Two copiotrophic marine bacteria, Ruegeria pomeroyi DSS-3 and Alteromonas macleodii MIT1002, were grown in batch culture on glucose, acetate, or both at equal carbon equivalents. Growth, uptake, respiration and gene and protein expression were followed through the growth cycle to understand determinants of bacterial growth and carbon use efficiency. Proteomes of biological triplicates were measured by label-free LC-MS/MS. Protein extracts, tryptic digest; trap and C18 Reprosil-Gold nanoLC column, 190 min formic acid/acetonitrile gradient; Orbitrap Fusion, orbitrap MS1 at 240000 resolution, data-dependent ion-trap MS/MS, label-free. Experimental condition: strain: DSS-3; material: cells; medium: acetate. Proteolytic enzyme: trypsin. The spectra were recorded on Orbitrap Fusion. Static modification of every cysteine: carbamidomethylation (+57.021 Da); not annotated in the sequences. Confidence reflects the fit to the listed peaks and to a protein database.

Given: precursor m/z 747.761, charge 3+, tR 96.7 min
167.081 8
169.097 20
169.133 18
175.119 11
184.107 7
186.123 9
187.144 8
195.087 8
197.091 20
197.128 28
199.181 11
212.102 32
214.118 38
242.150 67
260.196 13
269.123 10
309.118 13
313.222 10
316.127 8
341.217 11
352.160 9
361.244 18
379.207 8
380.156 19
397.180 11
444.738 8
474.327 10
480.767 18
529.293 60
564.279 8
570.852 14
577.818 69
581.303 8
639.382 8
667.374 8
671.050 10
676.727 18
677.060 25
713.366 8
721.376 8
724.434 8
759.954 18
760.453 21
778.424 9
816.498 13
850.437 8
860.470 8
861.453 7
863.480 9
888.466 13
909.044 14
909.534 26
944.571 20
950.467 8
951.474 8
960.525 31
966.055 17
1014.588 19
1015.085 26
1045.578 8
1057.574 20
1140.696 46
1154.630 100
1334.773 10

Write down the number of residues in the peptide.
Its length is 24 residues.

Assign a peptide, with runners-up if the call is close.
VNPNGGAIALGHPVGATGAIITLK (confident)

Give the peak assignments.
186.123 → a2
197.091 → b2-NH3
214.118 → b2
242.150 → int GAI
260.196 → y2
269.123 → int PNG
361.244 → y3
379.207 → int ALGH
397.180 → int PNGGA
474.327 → y4
570.852 → y12 2+
639.382 → y13 2+
676.727 → y22 3+
677.060 → y22 3+ iso1
724.434 → y15 2+
759.954 → y16 2+
760.453 → y16 2+ iso1
816.498 → y17 2+
944.571 → y10
966.055 → y21 2+
1014.588 → y22 2+
1015.085 → y22 2+ iso1
1140.696 → y12
1334.773 → y14